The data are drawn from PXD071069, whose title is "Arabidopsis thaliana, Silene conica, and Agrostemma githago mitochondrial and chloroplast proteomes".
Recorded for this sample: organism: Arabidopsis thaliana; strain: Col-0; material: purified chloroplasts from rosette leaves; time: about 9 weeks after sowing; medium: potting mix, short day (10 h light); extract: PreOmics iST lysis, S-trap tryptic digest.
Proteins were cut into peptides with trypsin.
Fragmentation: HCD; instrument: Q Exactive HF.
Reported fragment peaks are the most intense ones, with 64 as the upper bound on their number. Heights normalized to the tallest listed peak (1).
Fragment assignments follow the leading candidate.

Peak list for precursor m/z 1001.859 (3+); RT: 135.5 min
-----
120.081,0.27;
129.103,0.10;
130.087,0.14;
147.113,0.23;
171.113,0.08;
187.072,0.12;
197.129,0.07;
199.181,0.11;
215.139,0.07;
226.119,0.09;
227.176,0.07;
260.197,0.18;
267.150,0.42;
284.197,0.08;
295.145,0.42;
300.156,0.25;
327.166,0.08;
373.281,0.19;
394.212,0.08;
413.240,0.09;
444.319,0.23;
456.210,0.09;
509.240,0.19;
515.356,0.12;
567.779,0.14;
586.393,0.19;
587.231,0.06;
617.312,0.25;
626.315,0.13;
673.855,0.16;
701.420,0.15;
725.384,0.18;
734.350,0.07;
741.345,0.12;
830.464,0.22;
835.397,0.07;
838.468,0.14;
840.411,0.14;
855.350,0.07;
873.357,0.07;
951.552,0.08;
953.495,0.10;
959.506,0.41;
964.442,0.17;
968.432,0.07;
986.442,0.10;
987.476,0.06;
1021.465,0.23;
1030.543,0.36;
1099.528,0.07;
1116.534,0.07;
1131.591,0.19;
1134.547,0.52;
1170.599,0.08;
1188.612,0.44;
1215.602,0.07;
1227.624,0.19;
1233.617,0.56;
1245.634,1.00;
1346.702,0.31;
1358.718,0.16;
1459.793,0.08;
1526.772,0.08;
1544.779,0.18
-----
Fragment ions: 147.113 [y1+ +K], 260.197 [y2+ +I], 373.281 [y3+ +L], 444.319 [y4+ +A], 515.356 [y5+ +A], 586.393 [y6+ +A], 701.420 [y7+ +D], 830.464 [y8+ +E], 959.506 [y9+ +E], 1030.543 [y10+ +A], 1131.591 [y11+ +T], 1188.612 [y12+ +G], 1245.634 [y13+ +G], 1358.718 [y14+ +I], 1544.779 [y16+ +GE], 295.145 [b2+ +FF], 394.212 [b3+ +V], 509.240 [b4+ +D], 734.350 [b6+ +PQ], 835.397 [b7+ +T], 964.442 [b8+ +E], 1021.465 [b9+ +G], 1134.547 [b10+ +I], 1233.617 [b11+ +V], 1346.702 [b12+ +L], 1459.793 [b13+ +I], 129.103 [y1-H2O+], 130.087 [y1-NH3+], 1170.599 [y12-H2O+], 1227.624 [y13-H2O+], 1526.772 [y16-H2O+], 1116.534 [b10-H2O+], 1215.602 [b11-H2O+], 267.150 [a2+], 171.113 [int. GI], 187.072 [int. EG], 199.181 [int. LI-CO], 226.119 [int. PQ], 227.176 [int. LI], 284.197 [int. LIG], 300.156 [int. EGI], 327.166 [int. PQT], 413.240 [int. LIGE], 456.210 [int. PQTE], 626.315 [int. PQTEGI], 120.081 [immonium F]
Call: FFVDPQTEGIVLIGEIGGTAEEDAAALIK, 0.99
Theoretical neutral mass: 3002.5488 Da
Share of listed intensity explained: 83%
Bonds covered: 25 of 28
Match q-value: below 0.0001